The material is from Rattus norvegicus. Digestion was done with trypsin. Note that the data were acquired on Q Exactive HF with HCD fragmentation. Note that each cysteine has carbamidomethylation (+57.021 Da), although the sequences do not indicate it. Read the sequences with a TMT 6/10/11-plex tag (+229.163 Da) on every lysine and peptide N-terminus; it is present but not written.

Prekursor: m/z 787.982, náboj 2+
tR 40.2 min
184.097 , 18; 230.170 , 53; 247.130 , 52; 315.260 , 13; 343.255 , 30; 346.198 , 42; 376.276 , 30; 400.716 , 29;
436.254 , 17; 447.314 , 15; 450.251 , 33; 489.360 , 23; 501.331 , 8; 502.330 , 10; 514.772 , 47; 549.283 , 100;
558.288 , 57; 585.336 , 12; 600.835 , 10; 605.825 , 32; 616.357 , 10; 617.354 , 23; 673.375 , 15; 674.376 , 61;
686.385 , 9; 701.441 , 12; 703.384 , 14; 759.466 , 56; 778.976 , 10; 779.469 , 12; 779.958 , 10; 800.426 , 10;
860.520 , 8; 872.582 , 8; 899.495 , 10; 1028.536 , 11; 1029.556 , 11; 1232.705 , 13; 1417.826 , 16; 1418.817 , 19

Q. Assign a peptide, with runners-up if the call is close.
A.
1) LTGSDVNLVAK: 99%

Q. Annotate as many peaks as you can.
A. 230.170 intact tag; 343.255 b1; 376.276 y1; 447.314 y2; 703.384 b5; 315.260 a1; 1232.705 y10; 779.469 parent-NH3++; 778.976 parent-H2O++; 872.582 y6

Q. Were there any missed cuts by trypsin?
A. Count: 0.

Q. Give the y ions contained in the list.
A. y1, y2, y6 and y10.

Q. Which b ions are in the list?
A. b1 and b5.